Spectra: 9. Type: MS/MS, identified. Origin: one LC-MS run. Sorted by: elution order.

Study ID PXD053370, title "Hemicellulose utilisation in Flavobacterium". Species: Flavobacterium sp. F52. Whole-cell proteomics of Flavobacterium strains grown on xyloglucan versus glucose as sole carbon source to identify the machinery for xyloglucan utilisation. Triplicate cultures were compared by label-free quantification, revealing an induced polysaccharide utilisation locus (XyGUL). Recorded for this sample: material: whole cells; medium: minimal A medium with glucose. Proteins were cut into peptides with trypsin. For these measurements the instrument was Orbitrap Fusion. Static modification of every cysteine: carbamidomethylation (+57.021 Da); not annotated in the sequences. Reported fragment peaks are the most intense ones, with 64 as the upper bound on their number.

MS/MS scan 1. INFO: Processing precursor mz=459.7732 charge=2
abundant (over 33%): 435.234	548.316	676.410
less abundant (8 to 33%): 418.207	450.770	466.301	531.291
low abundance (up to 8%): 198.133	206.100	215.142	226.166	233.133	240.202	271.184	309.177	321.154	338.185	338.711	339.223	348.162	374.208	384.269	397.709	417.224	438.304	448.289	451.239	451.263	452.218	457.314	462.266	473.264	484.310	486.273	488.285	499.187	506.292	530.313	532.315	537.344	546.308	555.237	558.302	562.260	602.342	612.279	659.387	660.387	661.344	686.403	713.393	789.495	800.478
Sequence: ELKLPYR
Confidence: firm
Ions assigned:
ion	m/z
y2-NH3	321.154
y2	338.185
y5++	338.711
internal-LPY	374.208
y3-H2O	417.224
y3-NH3	418.207
y3	435.234
precursor-H2O++	450.770
precursor-NH3++	451.263
b4-H2O	466.301
b4	484.310
y4-NH3	531.291
y4	548.316
y5-NH3	659.387
y5	676.410
y6	789.495

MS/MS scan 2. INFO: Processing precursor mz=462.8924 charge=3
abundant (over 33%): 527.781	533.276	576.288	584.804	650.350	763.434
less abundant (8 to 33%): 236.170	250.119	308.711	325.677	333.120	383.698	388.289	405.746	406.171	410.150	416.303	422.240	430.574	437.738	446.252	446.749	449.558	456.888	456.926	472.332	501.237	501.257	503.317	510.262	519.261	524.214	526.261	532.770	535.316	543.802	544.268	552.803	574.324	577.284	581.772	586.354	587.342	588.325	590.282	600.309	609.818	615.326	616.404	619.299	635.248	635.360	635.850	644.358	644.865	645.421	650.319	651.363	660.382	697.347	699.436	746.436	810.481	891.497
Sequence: SMNYQLDLM[+15.9949]KK
Confidence: good
Ions assigned:
ion	m/z
y5++	325.677
b3	333.120
internal-NYQ	406.171
y3	422.240
y7-NH3++	437.738
y7++	446.252
precursor-H2O+++	456.888
y8-NH3++	519.261
y8++	527.781
y4	535.316
y9-CH4SO++	552.803
y9-NH3++	576.288
y9++	584.804
y5-CH4SO	586.354
y10++	650.319
y5	650.350
y6-CH4SO	699.436
y6	763.434
y7	891.497

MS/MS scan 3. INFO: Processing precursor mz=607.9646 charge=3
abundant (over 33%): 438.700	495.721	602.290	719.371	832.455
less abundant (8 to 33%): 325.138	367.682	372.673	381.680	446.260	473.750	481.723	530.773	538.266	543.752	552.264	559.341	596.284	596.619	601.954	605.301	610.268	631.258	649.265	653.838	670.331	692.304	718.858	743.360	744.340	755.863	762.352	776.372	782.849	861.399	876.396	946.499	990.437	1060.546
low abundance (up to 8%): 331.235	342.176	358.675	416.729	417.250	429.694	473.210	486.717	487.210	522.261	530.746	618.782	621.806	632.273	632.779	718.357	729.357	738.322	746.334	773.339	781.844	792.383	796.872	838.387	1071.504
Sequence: HTHEGSINNLCLDAIK
Confidence: firm
Ions assigned:
ion	m/z
b6++	325.138
y3	331.235
internal-INN	342.176
b7-H2O++	372.673
b7++	381.680
y7++	416.729
b8-H2O++	429.694
b8++	438.700
y4	446.260
y8++	473.750
b9-H2O++	486.717
b4-H2O	487.210
b9++	495.721
y9-NH3++	522.261
y9++	530.773
b10-NH3++	543.752
b10++	552.264
y5	559.341
precursor-H2O+++	601.954
precursor-NH3+++	602.290
b6-H2O	631.258
b11++	632.273
b11++ iso1	632.779
b6	649.265
y6	719.371
b7-H2O	744.340
b13++	746.334
b7	762.352
b14-NH3++	773.339
b14++	781.844
y14++	792.383
y7	832.455
b15++	838.387
b8	876.396
y8	946.499
b9	990.437
y9	1060.546

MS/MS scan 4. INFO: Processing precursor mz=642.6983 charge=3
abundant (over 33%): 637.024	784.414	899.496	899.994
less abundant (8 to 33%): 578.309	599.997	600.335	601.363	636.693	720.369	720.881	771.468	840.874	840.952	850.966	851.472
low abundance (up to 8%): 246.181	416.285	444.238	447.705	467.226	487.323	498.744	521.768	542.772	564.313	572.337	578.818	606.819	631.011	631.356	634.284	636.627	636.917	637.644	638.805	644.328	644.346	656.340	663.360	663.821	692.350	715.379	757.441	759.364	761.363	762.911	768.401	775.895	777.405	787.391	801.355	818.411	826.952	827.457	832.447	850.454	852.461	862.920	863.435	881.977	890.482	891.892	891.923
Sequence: KPGMTREELIGINAGIVK
Confidence: firm
Ions assigned:
ion	m/z
y2	246.181
y4	416.285
y5	487.323
b9++	521.768
b10++	578.309
y17+++	599.997
y17+++ iso1	600.335
y6	601.363
b11++	606.819
precursor-H2O+++	636.693
precursor-NH3+++	637.024
b12++	663.360
y8	771.468
b15-NH3++	775.895
b15++	784.414
b16-NH3++	832.447
b16++	840.952
y16++	850.966
y16++ iso1	851.472
b17-NH3++	881.977
b17++	890.482
y17++	899.496
y17++ iso1	899.994

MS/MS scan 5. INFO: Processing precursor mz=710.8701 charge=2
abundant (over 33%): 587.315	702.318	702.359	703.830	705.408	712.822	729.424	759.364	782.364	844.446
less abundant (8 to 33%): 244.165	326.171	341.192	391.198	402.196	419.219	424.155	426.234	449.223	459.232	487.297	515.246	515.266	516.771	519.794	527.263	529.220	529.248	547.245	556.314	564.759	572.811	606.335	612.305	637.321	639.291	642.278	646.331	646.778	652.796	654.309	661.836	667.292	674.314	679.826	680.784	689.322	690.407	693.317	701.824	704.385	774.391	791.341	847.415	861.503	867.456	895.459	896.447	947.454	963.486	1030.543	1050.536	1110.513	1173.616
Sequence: KDFSVDIEALQR
Confidence: good
Ions assigned:
ion	m/z
b3	391.198
y4	487.297
b6-H2O	674.314
precursor-NH3++	702.359
y6	729.424
y7	844.446
y9	1030.543

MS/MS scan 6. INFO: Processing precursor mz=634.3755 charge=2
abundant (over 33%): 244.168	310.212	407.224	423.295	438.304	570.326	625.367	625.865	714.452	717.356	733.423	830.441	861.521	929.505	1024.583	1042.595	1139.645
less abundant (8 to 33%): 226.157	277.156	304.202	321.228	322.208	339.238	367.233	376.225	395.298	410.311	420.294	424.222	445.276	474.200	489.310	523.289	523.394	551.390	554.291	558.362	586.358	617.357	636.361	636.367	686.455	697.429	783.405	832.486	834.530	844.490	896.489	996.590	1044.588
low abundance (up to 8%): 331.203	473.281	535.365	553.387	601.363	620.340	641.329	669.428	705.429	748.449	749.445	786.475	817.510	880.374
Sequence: KPLVIYFYPK
Confidence: firm
Ions assigned:
ion	m/z
b2	226.157
y2	244.168
internal-IY	277.156
internal-PLV	310.212
b3-H2O	321.228
b3-NH3	322.208
b3	339.238
internal-VIY	376.225
y3	407.224
a4	410.311
b4-H2O	420.294
internal-PLVI	423.295
internal-IYF	424.222
b4	438.304
internal-YFY	474.200
internal-VIYF	523.289
a5	523.394
b5	551.390
y4	554.291
y9++	570.326
internal-PLVIY	586.358
precursor-H2O++	625.367
precursor-NH3++	625.865
a6	686.455
b6-NH3	697.429
b6	714.452
y5	717.356
internal-PLVIYF	733.423
y6	830.441
b7-NH3	844.490
b7	861.521
y7	929.505
a8	996.590
b8	1024.583
y8	1042.595
y9	1139.645

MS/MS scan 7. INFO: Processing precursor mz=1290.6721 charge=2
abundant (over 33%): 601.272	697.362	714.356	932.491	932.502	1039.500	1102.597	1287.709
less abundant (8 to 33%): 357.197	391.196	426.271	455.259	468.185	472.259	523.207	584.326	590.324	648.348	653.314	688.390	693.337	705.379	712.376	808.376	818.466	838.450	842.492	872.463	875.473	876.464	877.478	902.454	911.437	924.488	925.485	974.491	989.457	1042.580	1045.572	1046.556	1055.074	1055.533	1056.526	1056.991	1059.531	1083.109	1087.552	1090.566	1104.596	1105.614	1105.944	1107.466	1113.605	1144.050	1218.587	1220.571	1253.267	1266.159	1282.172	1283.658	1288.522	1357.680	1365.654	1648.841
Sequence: MNLNQIQNVYFIGIGGIGMSALAR
Confidence: firm
Ions assigned:
ion	m/z
internal-IQNV	455.259
b5	601.272
y6	648.348
b6	714.356
y9	875.473
y18-NH3++	925.485
y10	932.502
y11	1045.572
b9	1055.533
y12	1102.597
b10	1218.587
precursor-NH3++	1282.172
b11	1365.654
b14	1648.841

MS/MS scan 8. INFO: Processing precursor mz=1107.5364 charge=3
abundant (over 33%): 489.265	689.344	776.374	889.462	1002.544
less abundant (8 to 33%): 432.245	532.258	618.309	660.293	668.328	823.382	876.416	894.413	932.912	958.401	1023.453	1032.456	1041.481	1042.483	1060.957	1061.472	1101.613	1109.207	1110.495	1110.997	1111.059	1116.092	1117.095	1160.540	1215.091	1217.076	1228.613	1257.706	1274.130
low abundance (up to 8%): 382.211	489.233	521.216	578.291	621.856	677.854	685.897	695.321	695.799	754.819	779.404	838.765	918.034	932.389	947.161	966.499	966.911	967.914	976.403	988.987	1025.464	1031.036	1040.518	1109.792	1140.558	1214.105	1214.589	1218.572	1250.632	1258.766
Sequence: TTSELYQAFYDAQEDTSIGVVLLSAEGPSTK
Confidence: firm
Ions assigned:
ion	m/z
y4	432.245
y5	489.265
b5	532.258
y6	618.309
y14++	685.897
y7	689.344
b6	695.321
y8	776.374
b7	823.382
b8-H2O	876.416
y9	889.462
b8	894.413
y10	1002.544
b9	1041.481
y11	1101.613
y22++	1140.558
y23++	1214.105
y13	1257.706

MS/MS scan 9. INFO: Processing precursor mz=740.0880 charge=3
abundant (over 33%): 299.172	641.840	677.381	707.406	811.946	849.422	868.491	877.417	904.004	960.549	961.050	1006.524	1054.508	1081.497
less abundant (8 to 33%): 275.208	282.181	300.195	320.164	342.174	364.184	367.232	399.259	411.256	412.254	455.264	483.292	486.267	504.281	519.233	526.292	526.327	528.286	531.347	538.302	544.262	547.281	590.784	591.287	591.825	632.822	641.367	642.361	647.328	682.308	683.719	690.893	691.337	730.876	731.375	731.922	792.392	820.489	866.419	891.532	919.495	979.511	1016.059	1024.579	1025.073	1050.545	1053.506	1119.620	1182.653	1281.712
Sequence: AVQIALNQVVGAYAIAVFDKK
Confidence: firm
Ions assigned:
ion	m/z
y2	275.208
b3	299.172
internal-NQV	342.174
b4	412.254
b5	483.292
y11++	591.825
y12++	641.367
y13++	690.893
y6	707.406
y15++	811.946
y7	820.489
y16++	868.491
y8	891.532
y17++	904.004
y18++	960.549
y18++ iso1	961.050
y19-NH3++	1016.059
y19++	1024.579
y19++ iso1	1025.073
y11	1182.653
y12	1281.712